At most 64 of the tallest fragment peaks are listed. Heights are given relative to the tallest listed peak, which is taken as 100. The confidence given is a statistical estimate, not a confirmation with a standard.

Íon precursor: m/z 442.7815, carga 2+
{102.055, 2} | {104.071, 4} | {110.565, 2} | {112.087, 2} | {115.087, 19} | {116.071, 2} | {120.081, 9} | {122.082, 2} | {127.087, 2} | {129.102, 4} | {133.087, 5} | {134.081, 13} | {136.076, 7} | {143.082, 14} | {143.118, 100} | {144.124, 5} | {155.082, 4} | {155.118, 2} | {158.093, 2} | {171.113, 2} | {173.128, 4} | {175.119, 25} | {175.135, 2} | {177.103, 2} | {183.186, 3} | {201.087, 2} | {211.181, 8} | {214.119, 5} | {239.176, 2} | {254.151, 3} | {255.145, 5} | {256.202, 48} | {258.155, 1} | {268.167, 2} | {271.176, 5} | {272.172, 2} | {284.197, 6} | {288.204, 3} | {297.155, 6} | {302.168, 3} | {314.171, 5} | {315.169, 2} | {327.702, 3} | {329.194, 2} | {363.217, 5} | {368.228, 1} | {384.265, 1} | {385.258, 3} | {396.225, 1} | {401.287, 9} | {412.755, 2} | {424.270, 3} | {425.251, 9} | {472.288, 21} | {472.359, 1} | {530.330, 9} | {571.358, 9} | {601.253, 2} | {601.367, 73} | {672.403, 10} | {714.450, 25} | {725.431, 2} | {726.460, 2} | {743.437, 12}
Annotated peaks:
175.12: y1
288.20: y2
401.29: y3
530.33: y4
601.37: y5
714.45: y6
171.11: b1
284.20: b2
158.09: y1-NH3
271.18: y2-NH3
384.27: y3-NH3
143.12: a1
256.20: a2
201.09: int. AE
314.17: int. LAE
102.06: imm(E)
112.09: imm(R-NH3)
Candidates, best first:
1) (cam)-LLAEILR (confidence 45%)
2) (cam)-LLAELLR (confidence 45%)
Precursor neutral mass: 883.548 Da

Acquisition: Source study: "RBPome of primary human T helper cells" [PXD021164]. Taxon: Homo sapiens. Proteolytic enzyme: trypsin. For these measurements the instrument was Q Exactive HF and fragmentation was done by HCD.